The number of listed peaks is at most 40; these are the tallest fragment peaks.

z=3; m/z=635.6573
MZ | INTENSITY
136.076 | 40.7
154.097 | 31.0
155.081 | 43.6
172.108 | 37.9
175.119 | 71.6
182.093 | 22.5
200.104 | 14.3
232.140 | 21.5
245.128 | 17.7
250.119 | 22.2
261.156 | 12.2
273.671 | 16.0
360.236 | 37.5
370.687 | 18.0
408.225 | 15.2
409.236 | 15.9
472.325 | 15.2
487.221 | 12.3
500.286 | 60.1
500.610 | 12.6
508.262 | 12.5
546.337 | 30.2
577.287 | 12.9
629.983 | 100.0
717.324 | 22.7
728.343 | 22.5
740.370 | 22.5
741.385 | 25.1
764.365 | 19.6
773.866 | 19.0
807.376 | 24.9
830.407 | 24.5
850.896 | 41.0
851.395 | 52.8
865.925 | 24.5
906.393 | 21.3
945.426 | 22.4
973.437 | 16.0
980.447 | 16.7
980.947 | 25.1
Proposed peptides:
* NYEREVDRNQELLAR 90%
PTMs: none | Theoretical neutral mass: 1903.9500 Da | Precursor mass error: +0.0 ppm | Intensity explained: 39% | Bond coverage: 5 of 14 | Precursor neutral mass: 1903.950 Da | Order taken from the database: N1-D7, R8-E11
Fragment annotation: {"136.08": "imm(Y)", "175.12": "y1", "250.12": "a2", "472.33": "y4", "500.29": "y8^2+", "629.98": "precursor-17^3+", "717.32": "b11^2+", "773.87": "b12^2+", "830.41": "b13^2+", "865.93": "b14^2+", "906.39": "b7"}

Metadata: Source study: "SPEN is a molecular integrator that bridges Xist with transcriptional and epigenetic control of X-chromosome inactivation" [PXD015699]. Sample from Mus musculus. Conditions of this sample: material: nuclear extract; extract: GFP-trap immunoprecipitate. The enzyme used for digestion was trypsin. Tandem mass spectra were obtained on Q Exactive HF-X by means of HCD fragmentation.